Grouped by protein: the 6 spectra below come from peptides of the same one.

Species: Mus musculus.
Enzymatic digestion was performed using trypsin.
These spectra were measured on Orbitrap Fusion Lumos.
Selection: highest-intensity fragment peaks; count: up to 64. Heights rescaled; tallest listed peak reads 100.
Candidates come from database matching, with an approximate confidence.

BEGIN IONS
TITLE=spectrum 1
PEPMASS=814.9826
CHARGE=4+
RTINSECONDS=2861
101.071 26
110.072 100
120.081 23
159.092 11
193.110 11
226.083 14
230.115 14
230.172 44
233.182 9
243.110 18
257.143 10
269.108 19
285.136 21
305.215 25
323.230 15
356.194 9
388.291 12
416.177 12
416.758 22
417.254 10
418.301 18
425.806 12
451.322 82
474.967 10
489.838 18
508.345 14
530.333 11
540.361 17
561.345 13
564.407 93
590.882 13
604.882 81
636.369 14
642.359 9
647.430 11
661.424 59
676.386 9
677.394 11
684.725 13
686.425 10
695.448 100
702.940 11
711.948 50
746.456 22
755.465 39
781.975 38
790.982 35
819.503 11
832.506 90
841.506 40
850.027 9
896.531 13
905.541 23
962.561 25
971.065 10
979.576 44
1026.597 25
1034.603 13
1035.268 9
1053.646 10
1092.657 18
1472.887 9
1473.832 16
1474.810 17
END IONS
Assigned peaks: 451.322: y1 +K(+304.21), 564.407: y2 +L, 695.448: y3 +M, 832.506: y4 +H, 416.758: y4++, 979.576: y5 +F, 1092.657: y6 +L, 418.301: b1 +(+304.21)-L, 425.806: b2++ +K(+304.21), 489.838: b3++ +Q, 540.361: b4++ +T, 604.882: b5++ +E, 661.424: b6++ +I, 711.948: b7++ +T, 755.465: b8++ +S, 790.982: b9++ +A, 841.506: b10++ +T, 905.541: b11++ +Q, 962.561: b12++ +N, 1026.597: b13++ +Q, 702.940: b7-H2O++, 746.456: b8-H2O++, 781.975: b9-H2O++, 896.531: b11-H2O++, 230.115: internal-QT, 243.110: internal-QN, 257.143: internal-FH-CO, 269.108: internal-HM, 285.136: internal-FH, 356.194: internal-NQL, 416.177: internal-FHM, 101.071: imm. Q, 110.072: imm. H, 120.081: imm. F, 305.215: intact tag
Candidate: (+304.21)-LK(+304.21)QTEITSATQNQLLFHMLK(+304.21) - very high, 99%

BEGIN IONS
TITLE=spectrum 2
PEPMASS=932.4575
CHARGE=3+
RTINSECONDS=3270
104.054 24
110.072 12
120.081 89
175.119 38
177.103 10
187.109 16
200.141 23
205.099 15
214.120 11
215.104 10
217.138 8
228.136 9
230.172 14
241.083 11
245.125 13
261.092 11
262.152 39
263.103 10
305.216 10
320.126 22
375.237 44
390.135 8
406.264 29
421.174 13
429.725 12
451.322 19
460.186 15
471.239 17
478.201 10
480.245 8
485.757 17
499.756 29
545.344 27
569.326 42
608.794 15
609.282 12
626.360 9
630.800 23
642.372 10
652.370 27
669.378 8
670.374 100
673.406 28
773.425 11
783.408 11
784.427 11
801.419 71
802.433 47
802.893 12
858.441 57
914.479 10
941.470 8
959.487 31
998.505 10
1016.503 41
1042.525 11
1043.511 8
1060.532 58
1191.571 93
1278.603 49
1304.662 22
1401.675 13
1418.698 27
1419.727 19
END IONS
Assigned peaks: 175.119: y1 +R, 262.152: y2 +S, 375.237: y3 +I, 545.344: y5 +GI, 673.406: y6 +Q, 802.433: y7 +E, 1060.532: y9 +EE, 1191.571: y10 +M, 1304.662: y11 +I, 1418.698: y12 +N, 406.264: b1 +(+304.21)-T, 569.326: b2 +Y, 670.374: b3 +T, 801.419: b4 +M, 858.441: b5 +G, 959.487: b6 +T, 1016.503: b7 +G, 1278.603: b9 +FD, 245.125: y2-NH3, 784.427: y7-H2O, 1042.525: y9-H2O, 1043.511: y9-NH3, 1401.675: y12-NH3, 652.370: b3-H2O, 783.408: b4-H2O, 941.470: b6-H2O, 998.505: b7-H2O, 642.372: a3, 773.425: a4, 177.103: internal-GF-CO, 187.109: internal-DV-CO, 200.141: internal-NI-CO, 205.099: internal-GF, 214.120: internal-VN, 215.104: internal-DV, 228.136: internal-NI, 261.092: internal-ME, 263.103: internal-FD, 320.126: internal-GFD, 390.135: internal-MEE, 421.174: internal-TGFD, 104.054: imm. M, 120.081: imm. F, 305.216: intact tag
Candidate: (+304.21)-TYTMGTGFDVNIMEEEQGIISR - very high, 99%

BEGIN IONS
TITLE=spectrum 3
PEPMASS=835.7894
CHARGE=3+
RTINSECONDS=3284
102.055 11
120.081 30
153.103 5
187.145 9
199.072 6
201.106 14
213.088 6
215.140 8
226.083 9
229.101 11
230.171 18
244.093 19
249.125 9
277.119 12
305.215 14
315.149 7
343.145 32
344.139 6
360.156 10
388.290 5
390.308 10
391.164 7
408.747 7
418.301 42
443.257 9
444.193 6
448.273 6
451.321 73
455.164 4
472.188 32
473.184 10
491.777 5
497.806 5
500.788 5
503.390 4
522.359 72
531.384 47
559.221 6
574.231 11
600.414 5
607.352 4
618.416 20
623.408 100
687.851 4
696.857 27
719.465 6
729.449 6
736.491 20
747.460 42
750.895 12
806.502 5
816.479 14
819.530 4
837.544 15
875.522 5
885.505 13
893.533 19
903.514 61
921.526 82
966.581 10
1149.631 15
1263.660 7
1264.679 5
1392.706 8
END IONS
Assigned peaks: 451.321: y1 +K(+304.21), 522.359: y2 +A, 623.408: y3 +T, 736.491: y4 +L, 837.544: y5 +T, 966.581: y6 +E, 418.301: b1 +(+304.21)-L, 531.384: b2 +I, 618.416: b3 +S, 747.460: b4 +E, 921.526: b6 +SS, 1263.660: b9 +PMN, 1392.706: b10 +E, 719.465: y4-NH3, 819.530: y5-H2O, 729.449: b4-H2O, 816.479: b5-H2O, 903.514: b6-H2O, 390.308: a1, 503.390: a2, 893.533: a6, 187.145: internal-TL-CO, 201.106: internal-PM-CO, 215.140: internal-TL, 226.083: internal-NE-H2O, 229.101: internal-PM, 244.093: internal-NE, 249.125: internal-EF-CO, 277.119: internal-EF, 343.145: internal-PMN, 391.164: internal-NEF, 472.188: internal-PMNE, 102.055: imm. E, 120.081: imm. F, 305.215: intact tag
Candidate: (+304.21)-LISESSPMNEFETLTAK(+304.21) - very high, 99%

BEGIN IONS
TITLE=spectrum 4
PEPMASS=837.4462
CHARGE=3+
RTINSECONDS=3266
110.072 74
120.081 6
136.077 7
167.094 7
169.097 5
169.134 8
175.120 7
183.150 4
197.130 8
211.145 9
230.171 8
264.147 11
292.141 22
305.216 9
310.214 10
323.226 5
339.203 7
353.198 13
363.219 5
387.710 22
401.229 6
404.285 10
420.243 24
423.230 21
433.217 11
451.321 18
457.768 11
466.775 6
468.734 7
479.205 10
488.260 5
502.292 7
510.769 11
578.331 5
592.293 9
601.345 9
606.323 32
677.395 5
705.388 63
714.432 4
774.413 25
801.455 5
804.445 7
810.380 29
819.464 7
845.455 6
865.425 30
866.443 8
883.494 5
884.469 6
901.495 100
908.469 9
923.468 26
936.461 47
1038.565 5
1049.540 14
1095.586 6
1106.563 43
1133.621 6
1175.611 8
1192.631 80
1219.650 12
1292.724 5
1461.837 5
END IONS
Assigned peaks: 175.120: y1 +R, 479.205: y4 +SGC(+57.02), 592.293: y5 +L, 804.445: y7 +VL, 901.495: y8 +P, 1038.565: y9 +H, 1095.586: y10 +G, 1192.631: y11 +P, 420.243: b1 +(+304.21)-D, 606.323: b2 +W, 705.388: b3 +V, 865.425: b4 +C(+57.02), 936.461: b5 +A, 1049.540: b6 +L, 1106.563: b7 +G, 1219.650: b8 +L, 883.494: y8-H2O, 884.469: y8-NH3, 510.769: y9-H2O++, 1175.611: y11-NH3, 578.331: a2, 677.395: a3, 908.469: a5, 169.134: internal-VP-CO, 197.130: internal-VP, 292.141: internal-PGH, 310.214: internal-LVP, 601.345: internal-PGHPVL, 110.072: imm. H, 305.216: intact tag
Candidate: (+304.21)-DWVC(+57.02)ALGLVPGHPVLLSGC(+57.02)R - high, 90%

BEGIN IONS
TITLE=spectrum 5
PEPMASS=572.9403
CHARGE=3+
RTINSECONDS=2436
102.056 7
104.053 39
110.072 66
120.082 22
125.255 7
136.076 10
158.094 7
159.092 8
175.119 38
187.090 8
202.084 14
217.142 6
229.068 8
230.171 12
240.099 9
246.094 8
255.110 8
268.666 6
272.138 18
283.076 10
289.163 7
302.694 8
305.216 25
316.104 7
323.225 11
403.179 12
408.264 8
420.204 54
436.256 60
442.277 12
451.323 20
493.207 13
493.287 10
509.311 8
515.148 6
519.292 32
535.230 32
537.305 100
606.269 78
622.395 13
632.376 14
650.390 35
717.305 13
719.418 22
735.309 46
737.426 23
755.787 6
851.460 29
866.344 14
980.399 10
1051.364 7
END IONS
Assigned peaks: 175.119: y1 +R, 289.163: y2 +N, 420.204: y3 +M, 535.230: y4 +D, 606.269: y5 +A, 735.309: y6 +E, 866.344: y7 +M, 980.399: y8 +N, 436.256: b1 +(+304.21)-M, 537.305: b2 +T, 650.390: b3 +I, 737.426: b4 +S, 851.460: b5 +N, 158.094: y1-NH3, 272.138: y2-NH3, 403.179: y3-NH3, 717.305: y6-H2O, 519.292: b2-H2O, 632.376: b3-H2O, 719.418: b4-H2O, 408.264: a1, 509.311: a2, 622.395: a3, 202.084: internal-SN, 246.094: internal-NM, 102.056: imm. E, 104.053: imm. M, 305.216: intact tag
Candidate: (+304.21)-MTISNMEADMNR - very high, 99%

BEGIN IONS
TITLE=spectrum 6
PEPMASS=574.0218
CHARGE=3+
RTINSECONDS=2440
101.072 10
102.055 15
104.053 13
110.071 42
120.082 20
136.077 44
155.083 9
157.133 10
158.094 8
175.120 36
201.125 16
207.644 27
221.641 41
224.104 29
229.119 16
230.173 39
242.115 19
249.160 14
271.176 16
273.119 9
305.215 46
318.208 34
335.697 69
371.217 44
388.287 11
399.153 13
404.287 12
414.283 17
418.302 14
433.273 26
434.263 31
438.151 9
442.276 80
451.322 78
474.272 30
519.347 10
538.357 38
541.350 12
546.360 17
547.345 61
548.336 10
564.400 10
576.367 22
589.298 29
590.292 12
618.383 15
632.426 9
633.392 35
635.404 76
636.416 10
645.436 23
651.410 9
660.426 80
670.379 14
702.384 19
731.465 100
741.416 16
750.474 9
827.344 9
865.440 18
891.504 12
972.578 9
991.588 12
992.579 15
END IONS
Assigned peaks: 451.322: y1 +K(+304.21), 538.357: y2 +S, 635.404: y3 +P, 318.208: y3++, 434.263: b1 +(+304.21)-E, 547.345: b2 +L, 660.426: b3 +L, 731.465: b4 +A, 972.578: b7 +PSG, 618.383: y3-NH3, 519.347: a2, 632.426: a3, 224.104: internal-PSG-H2O, 242.115: internal-PSG, 102.055: imm. E, 305.215: intact tag
Candidate: (+304.21)-ELLAPSGLPSK(+304.21) - very high, 99%

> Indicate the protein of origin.
Kinesin-like protein KIF21A (Kif21a, Q9QXL2).